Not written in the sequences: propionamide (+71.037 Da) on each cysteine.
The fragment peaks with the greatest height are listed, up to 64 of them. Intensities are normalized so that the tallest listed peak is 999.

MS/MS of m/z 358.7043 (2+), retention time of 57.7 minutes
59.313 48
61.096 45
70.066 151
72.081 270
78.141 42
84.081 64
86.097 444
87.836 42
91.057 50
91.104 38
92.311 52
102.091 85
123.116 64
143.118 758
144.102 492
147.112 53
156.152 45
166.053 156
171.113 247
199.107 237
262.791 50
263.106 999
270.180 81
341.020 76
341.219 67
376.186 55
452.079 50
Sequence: GLVAIPM[+15.9949]
Assignment confidence: confident, 99%
Molecular formula: C32H57N7O9S
Error: +0.3 ppm
Explained intensity: 73%
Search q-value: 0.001
Neutral mass: 715.394 Da
Order not shown by the fragments: G1-L2
Peak labels: immonium P = 70.066 | immonium V = 72.081 | immonium L/I = 86.097 | a2 = 143.118 | y1 = 166.053 | b2 = 171.113 | y2-64 = 199.107 | y2 = 263.106 | b3 = 270.180 | b4 = 341.219 | y3 = 376.186

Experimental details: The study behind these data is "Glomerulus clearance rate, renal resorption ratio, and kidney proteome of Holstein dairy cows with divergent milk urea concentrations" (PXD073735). Taxonomy: Bos taurus. The sample: strain: German Holstein; material: kidney cortex and medulla; medium: total mixed ration, 15% crude protein. The peptides result from digestion with trypsin. Acquired on Q Exactive HF.